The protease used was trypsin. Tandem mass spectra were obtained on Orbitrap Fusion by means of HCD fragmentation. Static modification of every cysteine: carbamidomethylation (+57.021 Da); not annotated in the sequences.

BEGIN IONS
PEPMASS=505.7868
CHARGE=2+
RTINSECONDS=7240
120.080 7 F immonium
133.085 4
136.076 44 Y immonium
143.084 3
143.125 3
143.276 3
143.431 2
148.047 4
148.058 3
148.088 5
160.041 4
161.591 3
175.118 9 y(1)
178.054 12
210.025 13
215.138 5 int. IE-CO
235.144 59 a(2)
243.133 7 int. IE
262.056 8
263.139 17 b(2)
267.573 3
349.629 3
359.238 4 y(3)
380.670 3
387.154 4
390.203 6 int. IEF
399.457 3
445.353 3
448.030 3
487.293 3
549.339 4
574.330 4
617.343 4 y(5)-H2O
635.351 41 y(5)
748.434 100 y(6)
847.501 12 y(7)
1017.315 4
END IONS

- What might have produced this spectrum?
  YVIEFIAR
Confidence in the match: secure, 99%
Alternative assignments: none in contention

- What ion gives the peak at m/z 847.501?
  That's y(7) at m/z 847.501, in other words the last 7 residues (VIEFIAR), charge 1+.

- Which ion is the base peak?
  m/z: 748.434 | Ion: y(6) | Description: the last 6 residues (IEFIAR), charge 1+

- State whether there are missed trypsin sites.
  No.

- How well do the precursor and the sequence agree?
  Theoretical m/z = 505.7871, thus error = -0.6 ppm.